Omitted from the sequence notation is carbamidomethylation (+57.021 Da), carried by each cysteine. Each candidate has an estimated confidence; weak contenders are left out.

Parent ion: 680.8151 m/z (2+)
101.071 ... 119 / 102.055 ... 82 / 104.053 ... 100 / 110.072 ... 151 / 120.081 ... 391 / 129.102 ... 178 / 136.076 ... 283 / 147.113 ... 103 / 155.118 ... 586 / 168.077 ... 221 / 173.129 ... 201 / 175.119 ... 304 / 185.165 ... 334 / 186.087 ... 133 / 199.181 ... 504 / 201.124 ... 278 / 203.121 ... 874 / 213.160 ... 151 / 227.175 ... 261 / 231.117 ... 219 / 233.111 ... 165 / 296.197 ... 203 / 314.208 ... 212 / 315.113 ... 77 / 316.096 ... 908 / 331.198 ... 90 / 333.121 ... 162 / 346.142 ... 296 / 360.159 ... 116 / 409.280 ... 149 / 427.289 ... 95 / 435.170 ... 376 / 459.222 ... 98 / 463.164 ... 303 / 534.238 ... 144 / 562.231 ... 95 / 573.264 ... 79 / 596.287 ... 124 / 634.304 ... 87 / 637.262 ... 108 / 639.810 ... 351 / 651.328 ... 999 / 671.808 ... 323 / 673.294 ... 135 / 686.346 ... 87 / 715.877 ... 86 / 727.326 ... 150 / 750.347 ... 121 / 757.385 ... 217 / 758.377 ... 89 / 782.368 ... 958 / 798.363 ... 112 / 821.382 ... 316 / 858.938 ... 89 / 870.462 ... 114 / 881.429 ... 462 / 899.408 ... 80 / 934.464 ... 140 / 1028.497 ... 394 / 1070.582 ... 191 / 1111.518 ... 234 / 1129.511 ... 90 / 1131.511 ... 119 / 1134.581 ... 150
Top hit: QGM(+15.99)FVMPFMTR
Certainty: 99%
Modifications: oxidation on M3; Formula: C60H93N15O15S3; Monoisotopic mass: 1359.6138 Da; Backbone bonds with an ion: 6 of 10; Protein match: Photosystem II CP47 reaction center protein (psbB, D1J718); Species: Ectocarpus siliculosus; Measured neutral mass: 1359.616 Da; Stretches of unproven order: Q1-G2, P7-T10
Interpreted peaks:
a1 101.071
imm M 104.053
imm F 120.081
b2-18 168.077
y1 175.119
b2 186.087
b3-18 315.113
b3-17 316.096
b3 333.121
b4-17 463.164
b5-17 562.231
y5-17 634.304
y5 651.328
p-18(2+) 671.808
y6 782.368
y7 881.429
y8 1028.497
Probable second peptide in the scan: LISLIAIEEGM(+15.99)R, 2+, precursor 680.88. Ions: b2 227.175, b3 314.208, b4 427.289, y5 637.262, y6 750.347, y7 821.382, y8 934.464, y10 1134.581

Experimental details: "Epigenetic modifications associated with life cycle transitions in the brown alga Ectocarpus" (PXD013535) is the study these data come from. The sample is from Ectocarpus siliculosus. Experimental condition: strain: Ec32; material: histones from isolated nuclei; extract: acid-extracted histones, SDS-PAGE gel band, protease digest. Protease for the digest: trypsin. Mass spectrometer: Q Exactive HF-X. Fragmentation method: HCD.